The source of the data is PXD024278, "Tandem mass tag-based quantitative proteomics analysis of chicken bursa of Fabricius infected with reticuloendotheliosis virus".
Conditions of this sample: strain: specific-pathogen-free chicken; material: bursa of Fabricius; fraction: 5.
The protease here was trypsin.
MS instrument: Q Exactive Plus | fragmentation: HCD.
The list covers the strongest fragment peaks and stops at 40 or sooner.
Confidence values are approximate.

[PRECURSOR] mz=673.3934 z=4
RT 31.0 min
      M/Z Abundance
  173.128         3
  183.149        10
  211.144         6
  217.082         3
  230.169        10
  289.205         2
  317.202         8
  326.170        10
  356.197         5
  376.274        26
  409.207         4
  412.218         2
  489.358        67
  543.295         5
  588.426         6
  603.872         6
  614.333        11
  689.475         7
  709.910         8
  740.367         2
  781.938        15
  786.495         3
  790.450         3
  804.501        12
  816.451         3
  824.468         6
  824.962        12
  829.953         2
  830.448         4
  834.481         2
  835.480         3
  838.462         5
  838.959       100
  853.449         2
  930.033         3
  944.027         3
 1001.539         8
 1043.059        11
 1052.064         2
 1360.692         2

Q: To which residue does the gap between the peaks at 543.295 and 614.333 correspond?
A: That is a gap of 71.038, so it matches alanine (A) (residue mass 71.037).

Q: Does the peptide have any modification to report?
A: Yes, it is modified: a TMT 6/10/11-plex tag on the N-terminus and a TMT 6/10/11-plex tag on K21.

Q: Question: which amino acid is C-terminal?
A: It is lysine (K).

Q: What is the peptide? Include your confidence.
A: [+229.1629]-SPEAPLIIRPDSGNPLDTVLK[+229.1629]
Certainty: high, 99%

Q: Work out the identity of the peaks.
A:
internal PL-CO: 183.149
internal PL: 211.144
internal DT: 217.082
cleaved tag: 230.169
a1: 289.205
b1: 317.202
internal PLD: 326.170
y1: 376.274
y2: 489.358
b3: 543.295
y3: 588.426
b9(2+): 603.872
b4: 614.333
y4: 689.475
b11(2+): 709.910
b13(2+): 781.938
y5-H2O: 786.495
y5: 804.501
b6: 824.468
b14-H2O(2+): 829.953
b14-NH3(2+): 830.448
b14(2+): 838.959
b16(2+): 944.027
b17(2+): 1001.539
b18-H2O(2+): 1043.059
b18(2+): 1052.064

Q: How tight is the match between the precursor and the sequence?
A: Theoretical m/z = 673.3928, thus error = +0.9 ppm.

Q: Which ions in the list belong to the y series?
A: y1, y2, y3, y4 and y5.

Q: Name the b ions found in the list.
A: b1, b3, b4, b6, b9, b11, b13, b14, b16, b17 and b18.

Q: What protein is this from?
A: Nicotinamide phosphoribosyltransferase (NAMPTP1, A0A8V0Y502), residues 304 to 324 (other genes whose proteins hold it: 2).